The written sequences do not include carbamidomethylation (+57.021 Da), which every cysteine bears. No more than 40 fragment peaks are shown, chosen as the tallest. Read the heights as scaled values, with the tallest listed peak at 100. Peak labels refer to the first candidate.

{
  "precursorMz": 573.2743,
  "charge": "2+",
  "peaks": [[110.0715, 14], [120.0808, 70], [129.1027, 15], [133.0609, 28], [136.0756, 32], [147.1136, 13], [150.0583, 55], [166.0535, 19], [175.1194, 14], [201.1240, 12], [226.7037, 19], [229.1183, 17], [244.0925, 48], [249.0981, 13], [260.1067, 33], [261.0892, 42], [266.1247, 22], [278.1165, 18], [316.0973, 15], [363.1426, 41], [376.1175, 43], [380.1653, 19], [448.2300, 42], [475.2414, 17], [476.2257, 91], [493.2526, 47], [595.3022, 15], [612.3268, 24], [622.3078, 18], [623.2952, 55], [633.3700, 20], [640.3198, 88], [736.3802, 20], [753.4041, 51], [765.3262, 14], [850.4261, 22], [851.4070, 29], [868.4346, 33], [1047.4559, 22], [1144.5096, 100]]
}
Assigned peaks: y1 = 150.0583; y2 = 278.1165; b2 = 266.1247; b3 = 380.1653; b4 = 493.2526; b5 = 640.3198; b6 = 753.4041; b7 = 868.4346; y2-H2O = 260.1067; y2-NH3 = 261.0892; y3-NH3 = 376.1175; b2-NH3 = 249.0981; b3-NH3 = 363.1426; b4-H2O = 475.2414; b4-NH3 = 476.2257; b5-H2O = 622.3078; b5-NH3 = 623.2952; b6-NH3 = 736.3802; b7-H2O = 850.4261; b7-NH3 = 851.4070; a5 = 612.3268; internal-LD-CO = 201.1240; internal-LD = 229.1183; internal-DQ = 244.0925; imm H = 110.0715; imm F = 120.0808
Call: QHNIFLDQM (confident, 99%)
Theoretical neutral mass: 1144.5335 Da; Mass error: +0.5 ppm; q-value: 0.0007; Protein's organism: Homo sapiens; Neutral mass: 1144.534 Da; Termini: one end was not made by the enzyme; Residues whose order the peaks leave open: Q1-H2

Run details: Species sampled: Homo sapiens. Experimental condition: material: cell lysate immunoprecipitate; genotype: USP20-Flag overexpression; treatment: control IgG pull-down. Proteins were subjected to digestion with trypsin. Instrument for these spectra: Orbitrap Exploris 480. Charge deconvolution was applied to those fragments whose charge was readable.